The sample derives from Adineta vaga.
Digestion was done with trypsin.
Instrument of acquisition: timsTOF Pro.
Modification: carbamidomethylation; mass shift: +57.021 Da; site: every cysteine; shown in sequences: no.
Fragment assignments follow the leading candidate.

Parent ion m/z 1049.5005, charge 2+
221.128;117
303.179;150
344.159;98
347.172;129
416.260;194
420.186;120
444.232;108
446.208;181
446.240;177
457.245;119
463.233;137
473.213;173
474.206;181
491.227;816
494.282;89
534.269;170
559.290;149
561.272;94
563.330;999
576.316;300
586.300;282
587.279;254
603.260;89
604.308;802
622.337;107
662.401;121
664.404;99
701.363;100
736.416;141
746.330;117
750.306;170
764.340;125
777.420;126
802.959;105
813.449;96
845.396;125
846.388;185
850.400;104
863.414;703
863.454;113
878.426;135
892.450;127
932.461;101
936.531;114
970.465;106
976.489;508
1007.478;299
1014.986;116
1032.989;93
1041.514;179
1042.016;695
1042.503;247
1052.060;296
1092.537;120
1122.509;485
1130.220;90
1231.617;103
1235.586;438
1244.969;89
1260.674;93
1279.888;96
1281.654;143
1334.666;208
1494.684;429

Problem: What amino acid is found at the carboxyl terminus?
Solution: That is arginine (R).

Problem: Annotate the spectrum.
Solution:
ion	m/z
y4	563.330
b5	491.227
b6	604.308
b8	863.414
b9	976.489
y9	1122.509
y10	1235.586
y12	1494.684
a6	576.316
y8	1007.478
b6-H2O	586.300
b6-NH3	587.279
y11	1334.666
y3	416.260
b8-NH3	846.388
b5-NH3	474.206
internal-GQFI	446.240
b5-H2O	473.213
y2	303.179
a5	463.233
y7	892.450
y6	777.420
b7	764.340
b8-H2O	845.396
y5	662.401
internal-SGQF	420.186
b7-H2O	746.330
y16(2+)	970.465
b4	344.159

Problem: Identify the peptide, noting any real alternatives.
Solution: ASGQFICVLDDDDVFLQR [0.99]

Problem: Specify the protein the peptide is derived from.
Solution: Glycosyltransferase 2-like domain-containing protein (XAT740_LOCUS31682, A0A815HJ28, Adineta ricciae), residues 128 to 145; it is shared, with other genes numbering 1.

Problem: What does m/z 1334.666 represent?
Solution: m/z 1334.666 is y11: the last 11 residues (VLDDDDVFLQR), charge 1+.

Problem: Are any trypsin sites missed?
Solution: It has none.